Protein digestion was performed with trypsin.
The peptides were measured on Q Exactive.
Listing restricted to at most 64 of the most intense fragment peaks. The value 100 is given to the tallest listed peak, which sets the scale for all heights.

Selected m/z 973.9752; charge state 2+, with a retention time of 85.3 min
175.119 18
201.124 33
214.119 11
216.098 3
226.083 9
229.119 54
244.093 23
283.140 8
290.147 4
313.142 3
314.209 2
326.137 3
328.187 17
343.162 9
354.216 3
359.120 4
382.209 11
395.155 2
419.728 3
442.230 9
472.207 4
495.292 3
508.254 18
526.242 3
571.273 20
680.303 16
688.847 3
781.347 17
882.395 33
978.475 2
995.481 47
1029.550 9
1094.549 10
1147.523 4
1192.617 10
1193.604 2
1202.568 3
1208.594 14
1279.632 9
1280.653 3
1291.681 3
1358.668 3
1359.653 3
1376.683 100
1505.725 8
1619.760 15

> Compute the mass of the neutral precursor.
Result 1945.936 Da; calc: (m/z − 1.00728) × 2.

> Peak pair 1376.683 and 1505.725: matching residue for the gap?
Delta = 129.042; match: glutamate (E) (residue mass 129.043).

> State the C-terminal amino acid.
Arginine, symbol R.

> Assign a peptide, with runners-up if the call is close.
DLVNEPANVLTTGDFADR
Chance of being right: 99%

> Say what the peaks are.
1376.683 → y13
229.119 → b2
995.481 → y9
882.395 → y8
201.124 → a2
244.093 → NE internal
571.273 → b5
508.254 → y4
175.119 → y1
781.347 → y7
328.187 → b3
680.303 → y6
1619.760 → y15
1208.594 → y11
382.209 → PANV internal
214.119 → VN internal
1094.549 → y10
343.162 → VNE internal
1279.632 → y12
442.230 → b4
226.083 → NE-H2O internal
283.140 → PAN internal
1505.725 → y14
290.147 → y2
495.292 → PANVL internal
688.847 → y13^2+
1358.668 → y13-H2O
216.098 → NE-CO internal
1359.653 → y13-NH3
314.209 → VLT internal

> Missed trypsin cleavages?
The peptide contains none.

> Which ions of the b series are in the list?
b2, b3, b4 and b5.

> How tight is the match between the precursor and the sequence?
Referenced to the computed m/z of 973.9763, the error is -1.2 ppm.